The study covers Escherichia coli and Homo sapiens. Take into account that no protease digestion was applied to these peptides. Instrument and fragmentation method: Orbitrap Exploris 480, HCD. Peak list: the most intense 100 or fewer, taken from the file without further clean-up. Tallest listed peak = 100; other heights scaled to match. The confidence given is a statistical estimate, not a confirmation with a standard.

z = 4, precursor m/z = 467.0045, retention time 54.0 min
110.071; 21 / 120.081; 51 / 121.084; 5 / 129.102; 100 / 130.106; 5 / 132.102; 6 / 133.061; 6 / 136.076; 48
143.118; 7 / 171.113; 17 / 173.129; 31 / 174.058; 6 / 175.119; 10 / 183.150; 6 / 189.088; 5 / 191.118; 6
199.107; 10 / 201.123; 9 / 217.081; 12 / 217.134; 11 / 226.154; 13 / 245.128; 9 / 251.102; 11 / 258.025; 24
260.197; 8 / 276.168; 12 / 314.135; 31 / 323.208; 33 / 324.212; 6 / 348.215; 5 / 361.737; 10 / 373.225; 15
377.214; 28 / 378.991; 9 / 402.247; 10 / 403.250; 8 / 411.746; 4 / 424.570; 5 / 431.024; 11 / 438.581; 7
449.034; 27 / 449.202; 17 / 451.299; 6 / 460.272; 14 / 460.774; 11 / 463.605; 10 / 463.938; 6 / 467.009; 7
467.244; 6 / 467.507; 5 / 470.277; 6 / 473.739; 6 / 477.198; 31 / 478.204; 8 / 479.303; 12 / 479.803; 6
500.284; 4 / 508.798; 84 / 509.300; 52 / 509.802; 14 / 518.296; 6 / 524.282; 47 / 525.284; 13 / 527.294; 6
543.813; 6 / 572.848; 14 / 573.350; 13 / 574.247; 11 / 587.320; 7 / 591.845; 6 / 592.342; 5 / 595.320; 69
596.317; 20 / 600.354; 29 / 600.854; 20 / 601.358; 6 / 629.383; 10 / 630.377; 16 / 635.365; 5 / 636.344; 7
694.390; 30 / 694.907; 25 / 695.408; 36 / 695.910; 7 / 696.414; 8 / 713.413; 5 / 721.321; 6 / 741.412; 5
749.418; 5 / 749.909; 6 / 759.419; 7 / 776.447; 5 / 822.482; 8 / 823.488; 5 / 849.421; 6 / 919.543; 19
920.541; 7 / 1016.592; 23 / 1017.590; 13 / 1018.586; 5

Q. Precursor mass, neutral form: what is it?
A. Result 1863.989 Da; calc: (m/z − 1.00728) × 4.

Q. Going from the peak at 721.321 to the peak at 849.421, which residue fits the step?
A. With a residue mass of 128.095, lysine (K) matches the gap of 128.100.

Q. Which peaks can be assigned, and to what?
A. y1 = 175.119 | y2 = 276.168 | y3 = 377.214 | y4 = 524.282 | y5 = 595.320 | y6 = 694.390 | y7 = 822.482 | y7++ = 411.746 | y8 = 919.543 | y8++ = 460.272 | y9 = 1016.592 | y9++ = 508.798 | y10++ = 572.848 | y12++ = 694.907 | y12+++ = 463.605 | y13++ = 776.447 | b2 = 199.107 | b3 = 314.135 | b4 = 477.198 | b5 = 574.247 | b6 = 721.321 | b7 = 849.421 | b8++ = 473.739 | y9-NH3++ = 500.284 | a2 = 171.113 | a4 = 449.202 | int. TD-CO = 189.088 | int. TD = 217.081 | int. PF-CO = 217.134 | int. KP = 226.154 | int. PF = 245.128 | int. KPP = 323.208 | int. PFK = 373.225 | int. PFKP = 470.277 | immonium F = 120.081 | immonium Y = 136.076 | immonium F M+1 = 121.084 | int. KPP M+1 = 324.212 | y8++ M+1 = 460.774 | y12+++ M+1 = 463.938 | b4 M+1 = 478.204 | y9++ M+1 = 509.300 | y9++ M+2 = 509.802 | y4 M+1 = 525.284 | y10++ M+1 = 573.350 | y12++ M+1 = 695.408 | y12++ M+2 = 695.910 | y12++ M+3 = 696.414 | y7 M+1 = 823.488 | y8 M+1 = 920.541 | y9 M+1 = 1017.590 | y9 M+2 = 1018.586

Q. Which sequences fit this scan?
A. PTDYPFKPPKVAFTTR
Posterior probability: 99%

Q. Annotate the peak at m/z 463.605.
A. m/z 463.605: y12+++, the last 12 residues (PFKPPKVAFTTR), charge 3+.

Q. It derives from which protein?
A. Ubiquitin-conjugating enzyme E2 D2 (UBE2D2, P62837, Homo sapiens), residues 57 to 72; number of other genes with the same peptide: 1.